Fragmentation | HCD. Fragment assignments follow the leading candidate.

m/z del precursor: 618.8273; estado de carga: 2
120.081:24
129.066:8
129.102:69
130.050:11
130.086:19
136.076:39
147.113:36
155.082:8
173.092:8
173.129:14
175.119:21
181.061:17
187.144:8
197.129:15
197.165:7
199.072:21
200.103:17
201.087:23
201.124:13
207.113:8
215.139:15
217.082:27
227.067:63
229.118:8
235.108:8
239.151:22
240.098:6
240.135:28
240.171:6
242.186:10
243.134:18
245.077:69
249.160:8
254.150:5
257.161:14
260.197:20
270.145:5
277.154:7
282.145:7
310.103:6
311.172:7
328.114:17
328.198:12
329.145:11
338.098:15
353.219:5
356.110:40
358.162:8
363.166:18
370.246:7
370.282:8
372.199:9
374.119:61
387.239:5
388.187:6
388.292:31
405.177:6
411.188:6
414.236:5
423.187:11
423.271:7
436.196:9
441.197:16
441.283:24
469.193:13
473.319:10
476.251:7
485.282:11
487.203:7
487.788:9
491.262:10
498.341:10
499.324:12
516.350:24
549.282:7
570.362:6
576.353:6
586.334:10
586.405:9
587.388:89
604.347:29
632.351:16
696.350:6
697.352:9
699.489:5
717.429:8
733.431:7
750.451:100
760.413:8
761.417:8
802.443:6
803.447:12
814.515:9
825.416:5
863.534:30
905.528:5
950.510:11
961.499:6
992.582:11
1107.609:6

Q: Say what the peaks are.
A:
ion	m/z
y1-H2O	129.102
y1-NH3	130.086
imm(Y)	136.076
y1	147.113
internal AQ	200.103
internal YA-CO	207.113
internal EL-CO	215.139
a2	217.082
b2-H2O	227.067
internal YA	235.108
y2-H2O	242.186
internal EL	243.134
b2	245.077
internal LY-CO	249.160
internal QK	257.161
y2	260.197
internal LY	277.154
internal AQK	328.198
b3-H2O	356.110
internal DEL	358.162
internal YAQ	363.166
internal QKL	370.246
y3-H2O	370.282
b3	374.119
y3	388.292
internal AQKL	441.283
b4-H2O	469.193
internal LYAQ	476.251
b4	487.203
y8-H2O²⁺	487.788
internal YAQK	491.262
y4-H2O	498.341
y4-NH3	499.324
y4	516.350
y5-NH3	570.362
y5	587.388
y6-NH3	733.431
y6	750.451
y7	863.534
y8	992.582
y9	1107.609

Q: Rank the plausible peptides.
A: EDELYAQKLK - 99%

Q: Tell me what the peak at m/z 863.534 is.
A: The identity of the m/z 863.534 peak is y7: the last 7 residues (LYAQKLK), charge 1+.

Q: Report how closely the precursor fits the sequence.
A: That is an error of +0.2 ppm, since the calculated m/z is 618.8272.

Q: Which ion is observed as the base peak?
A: m/z 750.451: y6, the last 6 residues (YAQKLK), charge 1+.